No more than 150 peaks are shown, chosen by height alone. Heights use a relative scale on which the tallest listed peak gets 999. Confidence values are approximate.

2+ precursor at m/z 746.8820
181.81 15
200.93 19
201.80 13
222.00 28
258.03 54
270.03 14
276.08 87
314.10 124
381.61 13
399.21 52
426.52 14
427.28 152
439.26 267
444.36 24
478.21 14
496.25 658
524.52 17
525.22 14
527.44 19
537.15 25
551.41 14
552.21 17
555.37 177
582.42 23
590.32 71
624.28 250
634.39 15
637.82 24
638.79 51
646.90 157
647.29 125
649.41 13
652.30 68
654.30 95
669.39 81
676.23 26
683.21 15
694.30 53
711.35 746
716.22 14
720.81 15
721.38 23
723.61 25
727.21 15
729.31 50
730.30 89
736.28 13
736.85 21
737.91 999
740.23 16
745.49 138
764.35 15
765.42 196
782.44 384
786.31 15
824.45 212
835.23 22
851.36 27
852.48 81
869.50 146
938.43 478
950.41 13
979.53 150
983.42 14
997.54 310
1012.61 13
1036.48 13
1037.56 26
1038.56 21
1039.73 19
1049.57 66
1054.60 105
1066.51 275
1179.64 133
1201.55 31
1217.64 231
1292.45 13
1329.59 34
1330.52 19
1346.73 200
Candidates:
  AEIIQNLSQGYEK 0.99
Mods: none | Calculated mass: 1491.7569 Da | Bonds covered: 11 of 12 | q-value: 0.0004 | Source protein: Trigger factor (tig, S7UND9) | Taxon: Desulfococcus multivorans | Measured neutral mass: 1491.749 Da
Assignments: 276.08 y2, 439.26 y3, 496.25 y4, 624.28 y5, 711.35 y6, 824.45 y7, 938.43 y8, 1066.51 y9, 1179.64 y10, 590.32 y10^2, 646.90 y11^2, 314.10 b3, 427.28 b4, 555.37 b5, 669.39 b6, 782.44 b7, 869.50 b8, 997.54 b9, 1054.60 b10, 1217.64 b11, 1346.73 b12, 694.30 y6-17, 1049.57 y9-17, 637.82 y11-18^2, 652.30 b6-17, 765.42 b7-17, 851.36 b8-18, 852.48 b8-17, 979.53 b9-18, 1037.56 b10-17, 1329.59 b12-17, 399.21 a4, 737.91 p-18^2, 1038.56 b10-17 M+1, 1330.52 b12-17 M+1

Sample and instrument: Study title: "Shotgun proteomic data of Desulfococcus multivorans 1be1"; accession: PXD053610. Species of origin: Desulfococcus multivorans DSM 2059. Experimental condition: strain: 1be1 (DSM 2059); material: cells; extract: whole-cell lysate, tryptic digest (soluble proteins, shotgun). Enzymatic digestion was performed using trypsin. The peptides were measured on Bruker Daltonics amaZon series. Fragment m/z values are accurate only to about 0.5.